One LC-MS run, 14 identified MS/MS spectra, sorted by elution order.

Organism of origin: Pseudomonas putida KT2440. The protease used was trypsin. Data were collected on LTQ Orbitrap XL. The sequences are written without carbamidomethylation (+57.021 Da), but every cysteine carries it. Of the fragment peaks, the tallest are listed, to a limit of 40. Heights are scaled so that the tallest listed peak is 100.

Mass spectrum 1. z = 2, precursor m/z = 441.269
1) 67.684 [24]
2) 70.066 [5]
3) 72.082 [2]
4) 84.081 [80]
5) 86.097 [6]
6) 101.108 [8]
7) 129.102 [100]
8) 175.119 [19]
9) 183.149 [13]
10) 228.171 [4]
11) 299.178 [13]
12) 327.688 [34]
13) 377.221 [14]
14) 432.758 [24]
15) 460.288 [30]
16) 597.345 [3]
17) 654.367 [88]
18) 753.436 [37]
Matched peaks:
- y1 +R, 175.12
- y4 +ATL, 460.29
- y5 +H, 597.35
- y5^2, 299.18
- y6 +G, 654.37
- y6^2, 327.69
- y7 +V, 753.44
- y7^2, 377.22
- b2 +KV, 228.17
- a1, 101.11
- parent-NH3^2, 432.76
- V immonium, 72.08
- K-NH3 immonium, 84.08
- L/I immonium, 86.10
Matches:
* KVGHATLR | secure
Formula: C38H68N14O10
Protein's organism: Pseudomonas putida

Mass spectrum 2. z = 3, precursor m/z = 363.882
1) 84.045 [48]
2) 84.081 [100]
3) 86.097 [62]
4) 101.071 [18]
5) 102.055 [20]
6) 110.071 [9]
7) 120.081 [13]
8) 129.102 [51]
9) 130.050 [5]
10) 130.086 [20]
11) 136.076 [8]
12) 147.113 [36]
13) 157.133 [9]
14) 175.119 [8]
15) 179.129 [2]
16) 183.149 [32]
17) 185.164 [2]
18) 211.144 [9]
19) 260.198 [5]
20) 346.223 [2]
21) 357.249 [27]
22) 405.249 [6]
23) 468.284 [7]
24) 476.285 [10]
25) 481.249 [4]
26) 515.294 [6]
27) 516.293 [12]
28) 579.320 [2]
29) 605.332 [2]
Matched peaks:
- y1 +K, 147.11
- y2 +L, 260.20
- y3 +P, 357.25
- y3^2, 179.13
- b3 +KYL, 405.25
- b4 +A, 476.29
- b5 +E, 605.33
- y1-H2O, 129.10
- y1-NH3, 130.09
- y4-NH3, 468.28
- E-H2O immonium, 84.05
- K-NH3 immonium, 84.08
- L/I immonium, 86.10
- Q immonium, 101.07
- E immonium, 102.06
- Y immonium, 136.08
Matches:
* KYLAEQPLK | secure
Formula: C51H84N12O14
Protein's organism: Pseudomonas putida

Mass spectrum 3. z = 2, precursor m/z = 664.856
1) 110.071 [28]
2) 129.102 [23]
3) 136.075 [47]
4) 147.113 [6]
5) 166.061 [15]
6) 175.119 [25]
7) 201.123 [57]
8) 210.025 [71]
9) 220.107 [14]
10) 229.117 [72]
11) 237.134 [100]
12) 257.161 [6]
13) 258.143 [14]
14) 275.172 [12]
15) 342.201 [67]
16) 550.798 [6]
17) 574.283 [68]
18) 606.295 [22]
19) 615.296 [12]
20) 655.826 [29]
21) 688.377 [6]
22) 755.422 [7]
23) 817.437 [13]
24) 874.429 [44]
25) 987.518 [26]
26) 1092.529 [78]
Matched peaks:
- y1 +K, 147.11
- y2 +Q, 275.17
- y5 +PSD, 574.28
- y8 +GKD, 874.43
- y9 +L, 987.52
- y10^2 +L, 550.80
- b2 +DL, 229.12
- b3 +L, 342.20
- b7, 755.42
- y1-H2O, 129.10
- y2-H2O, 257.16
- y2-NH3, 258.14
- a2, 201.12
Matches:
* DLLLGKDPSDQK | secure
Formula: C57H97N15O21
Protein's organism: Pseudomonas putida

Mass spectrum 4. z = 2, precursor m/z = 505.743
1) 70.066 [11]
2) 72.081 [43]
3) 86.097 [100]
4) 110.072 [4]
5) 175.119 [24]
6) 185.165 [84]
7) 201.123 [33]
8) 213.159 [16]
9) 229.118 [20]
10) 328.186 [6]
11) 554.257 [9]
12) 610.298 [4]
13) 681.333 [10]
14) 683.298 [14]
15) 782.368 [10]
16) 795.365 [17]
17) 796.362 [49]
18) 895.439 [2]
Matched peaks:
- y1 +R, 175.12
- y4 +SYE, 554.26
- y5 +E, 683.30
- y6 +V, 782.37
- b2 +DL, 229.12
- b3 +V, 328.19
- a2, 201.12
- int. LV-CO, 185.17
- int. LV, 213.16
- V immonium, 72.08
- L/I immonium, 86.10
Matches:
* DLVESYER | secure
Formula: C43H67N11O17
Protein's organism: Pseudomonas putida

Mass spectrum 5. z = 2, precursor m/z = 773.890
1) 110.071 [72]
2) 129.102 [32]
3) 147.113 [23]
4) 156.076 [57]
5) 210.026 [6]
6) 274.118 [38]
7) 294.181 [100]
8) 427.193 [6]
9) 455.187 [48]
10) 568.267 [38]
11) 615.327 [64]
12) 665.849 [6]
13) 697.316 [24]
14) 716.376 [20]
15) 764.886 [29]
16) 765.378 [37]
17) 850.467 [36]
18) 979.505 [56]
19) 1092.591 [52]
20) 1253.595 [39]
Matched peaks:
- y1 +K, 147.11
- y2 +F, 294.18
- y7, 850.47
- y8 +E, 979.51
- y9 +L, 1092.59
- y10^2 +H, 615.33
- y11^2 +T, 665.85
- y12^2 +T, 716.38
- b4, 455.19
- b5 +L, 568.27
- b6 +E, 697.32
- b11, 1253.60
- y1-H2O, 129.10
- a4, 427.19
- parent-H2O^2, 764.89
- parent-NH3^2, 765.38
- H immonium, 110.07
Matches:
* DTTHLEGKELEFK | secure
Formula: C68H107N17O24
Protein's organism: Pseudomonas putida

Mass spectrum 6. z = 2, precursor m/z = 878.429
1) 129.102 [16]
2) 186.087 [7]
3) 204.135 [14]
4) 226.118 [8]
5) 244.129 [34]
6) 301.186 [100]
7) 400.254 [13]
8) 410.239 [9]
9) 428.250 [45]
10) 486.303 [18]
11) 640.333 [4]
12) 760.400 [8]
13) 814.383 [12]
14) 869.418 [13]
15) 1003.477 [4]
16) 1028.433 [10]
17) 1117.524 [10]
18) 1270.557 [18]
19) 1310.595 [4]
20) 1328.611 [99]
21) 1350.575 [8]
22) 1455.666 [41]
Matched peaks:
- y2 +GK, 204.14
- y3 +P, 301.19
- y5 +GK, 486.30
- y12, 1328.61
- y15^2 +DAL, 814.38
- b2 +KD, 244.13
- b4 +AL, 428.25
- b6 +PD, 640.33
- b11, 1270.56
- b13 +GK, 1455.67
- y1-H2O, 129.10
- y12-H2O, 1310.60
- b2-H2O, 226.12
- b4-H2O, 410.24
- a4, 400.25
- parent-H2O^2, 869.42
Matches:
* KDALPDAEEWDGKPGK | probable
Formula: C77H118N20O27
Protein's organism: Pseudomonas putida

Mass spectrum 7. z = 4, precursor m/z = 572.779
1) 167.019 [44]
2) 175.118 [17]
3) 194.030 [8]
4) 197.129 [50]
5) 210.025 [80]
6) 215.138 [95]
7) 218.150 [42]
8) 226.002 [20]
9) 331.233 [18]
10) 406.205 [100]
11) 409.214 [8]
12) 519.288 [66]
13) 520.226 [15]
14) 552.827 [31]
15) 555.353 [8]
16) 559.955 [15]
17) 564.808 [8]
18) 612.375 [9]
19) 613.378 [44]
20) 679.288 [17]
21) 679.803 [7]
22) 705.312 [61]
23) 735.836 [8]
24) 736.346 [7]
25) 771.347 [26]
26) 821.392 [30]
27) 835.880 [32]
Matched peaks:
- y1 +R, 175.12
- y4 +SSG, 406.21
- y5 +I, 519.29
- b12^2, 679.29
- b13^2 +L, 735.84
- b14^2 +A, 771.35
- b15^2 +E, 835.88
Matches:
* GKPQGQMRDEDDLAEVISSGR | probable
Formula: C92H154N30O36S
Protein's organism: Pseudomonas putida

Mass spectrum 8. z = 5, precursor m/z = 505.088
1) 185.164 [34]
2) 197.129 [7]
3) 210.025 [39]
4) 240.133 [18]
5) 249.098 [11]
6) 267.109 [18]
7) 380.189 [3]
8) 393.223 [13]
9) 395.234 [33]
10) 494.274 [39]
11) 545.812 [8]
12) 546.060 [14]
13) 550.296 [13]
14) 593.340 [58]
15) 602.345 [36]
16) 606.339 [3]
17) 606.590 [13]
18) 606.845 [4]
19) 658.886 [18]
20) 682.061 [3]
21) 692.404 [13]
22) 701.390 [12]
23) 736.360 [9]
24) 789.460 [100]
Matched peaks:
- y3 +FAR, 393.22
- y4 +T, 494.27
- y5 +V, 593.34
- y6 +V, 692.40
- y7 +P, 789.46
- y7^2, 395.23
- y11^2, 602.35
- y12^2 +I, 658.89
- b4^2, 240.13
- b5 +A, 550.30
- b13-H2O^2, 701.39
- a2, 185.16
- int. PV, 197.13
- int. EH-H2O, 249.10
- int. EH, 267.11
- int. IEH, 380.19
Matches:
* VIEHAVADLEKITGQKPVVTFAR | probable
Formula: C114H189N31O33
Protein's organism: Pseudomonas putida

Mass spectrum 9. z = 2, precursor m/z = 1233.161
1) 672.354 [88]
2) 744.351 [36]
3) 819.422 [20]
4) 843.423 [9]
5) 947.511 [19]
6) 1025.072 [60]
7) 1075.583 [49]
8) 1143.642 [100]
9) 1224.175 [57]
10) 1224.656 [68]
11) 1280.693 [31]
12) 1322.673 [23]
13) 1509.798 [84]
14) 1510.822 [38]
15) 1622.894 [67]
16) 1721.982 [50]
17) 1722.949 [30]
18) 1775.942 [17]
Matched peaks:
- y6, 672.35
- y7 +F, 819.42
- y8 +K, 947.51
- y10 +PV, 1143.64
- y11 +H, 1280.69
- y14 +GTA, 1509.80
- y15 +L, 1622.89
- y19^2, 1025.07
- y20^2 +T, 1075.58
- b7, 744.35
- b8 +V, 843.42
- b13, 1322.67
- b17-H2O, 1775.94
- parent-NH3^2, 1224.66
Matches:
* SLDTPMVVLGTAHPVKFPEAVEK | probable
Formula: C112H181N27O33S
Protein's organism: Pseudomonas putida

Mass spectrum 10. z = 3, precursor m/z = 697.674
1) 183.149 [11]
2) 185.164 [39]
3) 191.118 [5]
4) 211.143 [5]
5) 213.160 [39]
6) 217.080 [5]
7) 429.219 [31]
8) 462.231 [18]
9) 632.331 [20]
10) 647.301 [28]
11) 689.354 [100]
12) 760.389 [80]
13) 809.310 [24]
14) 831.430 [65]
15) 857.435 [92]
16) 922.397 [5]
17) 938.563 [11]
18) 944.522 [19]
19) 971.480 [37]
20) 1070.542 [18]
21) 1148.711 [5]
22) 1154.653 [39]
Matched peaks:
- y6, 647.30
- y7 +L, 760.39
- y8 +P, 857.44
- y8^2, 429.22
- y9 +N, 971.48
- y10 +V, 1070.54
- b8, 809.31
- b9 +L, 922.40
- a2, 191.12
- int. PL-CO, 183.15
- int. LV-CO, 185.16
- int. PL, 211.14
- int. LV, 213.16
- int. SE, 217.08
Matches:
* FASEMGADLVVNPLNEDAAK | probable
Formula: C90H143N23O32S
Protein's organism: Pseudomonas putida

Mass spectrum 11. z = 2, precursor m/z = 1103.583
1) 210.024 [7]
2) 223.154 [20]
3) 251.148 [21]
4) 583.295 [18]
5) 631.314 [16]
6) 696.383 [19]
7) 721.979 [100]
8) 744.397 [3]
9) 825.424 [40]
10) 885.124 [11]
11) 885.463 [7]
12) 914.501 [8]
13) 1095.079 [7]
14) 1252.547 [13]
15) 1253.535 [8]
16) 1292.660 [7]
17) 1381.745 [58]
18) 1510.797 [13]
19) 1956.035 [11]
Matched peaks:
- y7, 631.31
- y8 +I, 744.40
- y10 +GI, 914.50
- y15, 1381.75
- y16 +E, 1510.80
- y20, 1956.04
- b2 +HI, 251.15
- b5 +NFA, 583.30
- b6 +I, 696.38
- b7 +E, 825.42
- b12, 1292.66
- a2, 223.15
- parent-NH3^2, 1095.08
Matches:
* HINFAIEPGEAIGIIGQNGAGK | probable
Formula: C98H156N28O30
Protein's organism: Pseudomonas putida

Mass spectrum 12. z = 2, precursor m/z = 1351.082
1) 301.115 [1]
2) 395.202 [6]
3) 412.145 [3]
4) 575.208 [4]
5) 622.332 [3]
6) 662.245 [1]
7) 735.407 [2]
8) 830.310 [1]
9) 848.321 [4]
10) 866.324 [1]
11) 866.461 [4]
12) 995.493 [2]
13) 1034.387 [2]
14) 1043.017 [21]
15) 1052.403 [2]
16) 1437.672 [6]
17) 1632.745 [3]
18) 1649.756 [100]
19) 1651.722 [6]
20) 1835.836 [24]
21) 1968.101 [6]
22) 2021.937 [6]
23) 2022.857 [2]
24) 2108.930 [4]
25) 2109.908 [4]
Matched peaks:
- y3 +GYR, 395.20
- y5 +NL, 622.33
- y6 +L, 735.41
- y7 +M, 866.46
- y8 +E, 995.49
- y12, 1437.67
- y14 +PD, 1649.76
- y15 +W, 1835.84
- y16 +W, 2021.94
- y17 +S, 2108.93
- b7, 866.32
- b8 +W, 1052.40
- y14-NH3, 1632.75
- b4-H2O, 412.15
- b5-H2O, 575.21
- b6-H2O, 662.25
- b7-H2O, 848.32
- b8-H2O, 1034.39
- int. GDQ, 301.12
Matches:
* EGDQYSWWPDNEQAEMLNLGYR | probable
Formula: C119H165N31O40S
Protein's organism: Pseudomonas putida

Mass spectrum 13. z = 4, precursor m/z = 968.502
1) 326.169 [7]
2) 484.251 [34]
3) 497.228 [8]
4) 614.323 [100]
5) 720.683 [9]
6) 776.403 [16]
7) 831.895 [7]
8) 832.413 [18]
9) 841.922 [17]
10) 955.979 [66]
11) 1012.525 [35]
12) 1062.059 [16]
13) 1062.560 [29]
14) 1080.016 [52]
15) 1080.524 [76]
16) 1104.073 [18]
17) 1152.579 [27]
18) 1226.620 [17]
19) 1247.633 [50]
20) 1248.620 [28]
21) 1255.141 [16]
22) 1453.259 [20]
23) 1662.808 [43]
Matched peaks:
- y6, 614.32
- y11^2, 484.25
- y13 +GQ, 1152.58
- b15^2, 776.40
- b16^2 +M, 841.92
- b18^2 +ID, 955.98
- b19^2 +L, 1012.53
- b20^2 +V, 1062.06
- b23^2 +TLD, 1226.62
- b24^2 +G, 1255.14
- y14-H2O, 1247.63
- y14-NH3, 1248.62
- b21-NH3^2, 1104.07
- b20^2+i, 1062.56
Matches:
* VREDLGMVHLATGTAMIDLVTLDGPLGQPGGAAPGVEGR | probable
Formula: C166H276N48O54S2
Protein's organism: Pseudomonas putida

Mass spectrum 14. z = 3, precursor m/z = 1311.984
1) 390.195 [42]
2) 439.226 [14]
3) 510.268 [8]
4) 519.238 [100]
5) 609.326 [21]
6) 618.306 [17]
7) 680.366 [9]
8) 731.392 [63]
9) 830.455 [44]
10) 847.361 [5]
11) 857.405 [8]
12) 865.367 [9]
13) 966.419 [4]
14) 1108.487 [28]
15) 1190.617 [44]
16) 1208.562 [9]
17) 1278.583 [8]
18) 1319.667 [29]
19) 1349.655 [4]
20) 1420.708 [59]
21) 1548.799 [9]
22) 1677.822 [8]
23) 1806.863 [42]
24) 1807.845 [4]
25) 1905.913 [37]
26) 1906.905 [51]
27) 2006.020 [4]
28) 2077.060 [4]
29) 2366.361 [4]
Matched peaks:
- y4, 390.20
- y5 +E, 519.24
- y6 +V, 618.31
- y7 +L, 731.39
- y8 +V, 830.46
- y11 +FNV, 1190.62
- y12 +E, 1319.67
- y13 +T, 1420.71
- y14 +Q, 1548.80
- y15 +E, 1677.82
- y16 +E, 1806.86
- y17 +V, 1905.91
- b8, 865.37
- b9 +T, 966.42
- b11 +AA, 1108.49
- b13 +VA, 1278.58
- b8-H2O, 847.36
- y17+i, 1906.91
Matches:
* AMEETFGVTAAVAAAGPAAAAAVVEEQTEFNVVLVEAGDK | probable
Formula: C172H273N43O60S
Protein's organism: Pseudomonas putida